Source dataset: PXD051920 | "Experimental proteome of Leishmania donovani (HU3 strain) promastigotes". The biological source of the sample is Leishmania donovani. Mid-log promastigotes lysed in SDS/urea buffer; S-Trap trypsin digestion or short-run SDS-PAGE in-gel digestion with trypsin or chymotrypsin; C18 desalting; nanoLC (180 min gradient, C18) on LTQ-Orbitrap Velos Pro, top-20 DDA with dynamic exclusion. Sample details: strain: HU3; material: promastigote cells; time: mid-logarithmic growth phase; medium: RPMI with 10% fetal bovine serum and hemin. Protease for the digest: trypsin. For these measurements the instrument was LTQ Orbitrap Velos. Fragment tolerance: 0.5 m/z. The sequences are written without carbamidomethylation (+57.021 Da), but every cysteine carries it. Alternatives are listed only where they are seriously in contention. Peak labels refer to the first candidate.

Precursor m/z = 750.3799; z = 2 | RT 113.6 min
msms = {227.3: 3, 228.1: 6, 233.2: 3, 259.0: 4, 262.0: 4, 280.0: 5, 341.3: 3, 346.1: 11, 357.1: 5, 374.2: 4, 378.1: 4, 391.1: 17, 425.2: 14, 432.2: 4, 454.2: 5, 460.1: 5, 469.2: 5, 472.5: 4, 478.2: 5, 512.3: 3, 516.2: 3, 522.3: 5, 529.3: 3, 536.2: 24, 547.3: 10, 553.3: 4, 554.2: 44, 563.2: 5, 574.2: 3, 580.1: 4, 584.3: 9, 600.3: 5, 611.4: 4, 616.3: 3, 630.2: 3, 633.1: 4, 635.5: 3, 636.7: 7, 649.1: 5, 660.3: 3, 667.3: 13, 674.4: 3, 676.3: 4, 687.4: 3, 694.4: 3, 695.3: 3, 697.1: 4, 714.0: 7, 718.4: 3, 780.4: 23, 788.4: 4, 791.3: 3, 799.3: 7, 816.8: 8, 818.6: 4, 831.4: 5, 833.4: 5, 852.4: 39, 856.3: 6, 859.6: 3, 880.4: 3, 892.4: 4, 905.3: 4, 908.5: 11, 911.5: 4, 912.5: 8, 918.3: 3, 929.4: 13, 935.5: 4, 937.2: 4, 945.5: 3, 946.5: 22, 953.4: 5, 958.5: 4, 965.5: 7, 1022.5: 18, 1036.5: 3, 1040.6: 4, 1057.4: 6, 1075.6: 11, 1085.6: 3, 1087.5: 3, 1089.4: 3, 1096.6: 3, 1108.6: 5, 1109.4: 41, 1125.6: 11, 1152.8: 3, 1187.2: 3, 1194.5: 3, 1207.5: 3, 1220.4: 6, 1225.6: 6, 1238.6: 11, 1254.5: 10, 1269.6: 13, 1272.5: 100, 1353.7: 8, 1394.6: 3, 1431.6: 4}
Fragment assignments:
- y_2 +DK, 262.0
- y_3 +Y, 425.2
- y_4 +E, 554.2
- y_5 +I, 667.3
- y_6 +L, 780.4
- y_7 +Q, 908.5
- y_8 +N, 1022.5
- y_9 +S, 1109.4
- y_10 +Y, 1272.5
- b_2 +NI, 228.1
- b_3 +Y, 391.1
- b_4 +S, 478.2
- b_7 +NQL, 833.4
- b_8 +I, 946.5
- b_9 +E, 1075.6
- b_10 +Y, 1238.6
- b_11 +D, 1353.7
- y_4-H2O, 536.2
- y_10-H2O, 1254.5
- b_3-NH3, 374.2
- b_4-H2O, 460.1
- b_5-H2O, 574.2
- b_8-NH3, 929.4
ID: NIYSNQLIEYDK
Match probability: 0.99
Modified residues: none; Share of listed intensity explained: 52%; Cleavages seen: 10 of 11; Neutral mass: 1498.745 Da; Order taken from the database: N1-I2